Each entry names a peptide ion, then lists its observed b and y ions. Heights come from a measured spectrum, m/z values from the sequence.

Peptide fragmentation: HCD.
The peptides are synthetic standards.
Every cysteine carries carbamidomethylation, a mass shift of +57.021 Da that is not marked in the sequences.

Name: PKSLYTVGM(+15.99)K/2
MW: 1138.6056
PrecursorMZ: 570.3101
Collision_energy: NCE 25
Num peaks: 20
147.113 5 y1
226.155 72 b2
294.148 2 y2
295.171 2 b5++
313.187 9 b3
351.170 11 y3
426.271 8 b4
450.238 6 y4
497.257 1 b9++
521.784 34 y9++
551.286 14 y5
589.334 8 b5
690.382 3 b6
714.349 22 y6
789.451 7 b7
827.433 12 y7
846.472 1 b8
914.465 100 y8
993.507 4 b9
1042.560 7 y9

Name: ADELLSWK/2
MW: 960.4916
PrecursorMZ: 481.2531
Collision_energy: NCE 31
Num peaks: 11
147.113 25 y1
187.071 86 b2
267.158 3 y4++
316.114 48 b3
333.192 49 y2
420.224 100 y3
429.198 11 b4
533.308 96 y4
646.392 63 y5
775.435 70 y6
890.462 39 y7

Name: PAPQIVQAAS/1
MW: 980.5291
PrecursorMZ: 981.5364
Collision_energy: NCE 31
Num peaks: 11
169.097 11 b2
376.183 5 y4
394.208 87 b4
507.293 100 b5
588.335 3 y6
606.361 73 b6
716.394 5 y7
734.420 30 b7
805.457 33 b8
813.446 43 y8
876.494 23 b9